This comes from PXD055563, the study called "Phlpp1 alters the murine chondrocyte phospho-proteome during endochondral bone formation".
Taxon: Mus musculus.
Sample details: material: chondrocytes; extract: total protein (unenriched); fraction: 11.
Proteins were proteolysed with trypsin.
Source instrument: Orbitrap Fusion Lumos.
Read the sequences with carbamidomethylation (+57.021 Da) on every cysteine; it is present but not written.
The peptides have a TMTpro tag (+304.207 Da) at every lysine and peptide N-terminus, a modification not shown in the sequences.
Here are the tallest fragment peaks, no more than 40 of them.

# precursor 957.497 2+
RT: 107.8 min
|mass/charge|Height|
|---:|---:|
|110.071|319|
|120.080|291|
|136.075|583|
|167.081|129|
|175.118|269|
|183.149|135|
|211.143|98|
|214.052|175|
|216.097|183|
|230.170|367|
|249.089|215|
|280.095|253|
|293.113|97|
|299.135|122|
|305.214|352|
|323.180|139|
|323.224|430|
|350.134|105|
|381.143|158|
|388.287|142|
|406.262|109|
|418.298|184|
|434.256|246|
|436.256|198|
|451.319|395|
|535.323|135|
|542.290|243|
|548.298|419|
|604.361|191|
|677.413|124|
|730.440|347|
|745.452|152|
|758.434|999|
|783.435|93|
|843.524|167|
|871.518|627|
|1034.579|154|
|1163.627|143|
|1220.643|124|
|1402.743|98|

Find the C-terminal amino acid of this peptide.
The residue is asparagine (N).

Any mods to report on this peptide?
Yes, as follows: oxidation on M14.

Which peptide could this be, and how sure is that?
EGGPLLYEGISLTM[+15.9949]N - 99%

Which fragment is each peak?
Imm-Y 136.075, int(PL-CO) 183.149, int(PL) 211.143, y2-CH4SO 216.097, int(TM[+15.9949]) 249.089, y2 280.095, int(YE) 293.113, tag ion 305.214, int(YEG) 350.134, y3 381.143, a1 406.262, b1 434.256, b3 548.298, a5 730.440, b5 758.434, a6 843.524, b6 871.518, b7 1034.579, b8 1163.627, b9 1220.643, b11-H2O 1402.743

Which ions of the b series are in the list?
b1, b3, b5, b6, b7, b8 and b9.

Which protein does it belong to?
Prolyl 3-hydroxylase 1 (P3h1, Q3V1T4), residues 451 to 465.

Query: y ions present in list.
y2 and y3.

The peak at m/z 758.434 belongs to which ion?
m/z 758.434 = b5; the first 5 residues (EGGPL), charge 1+.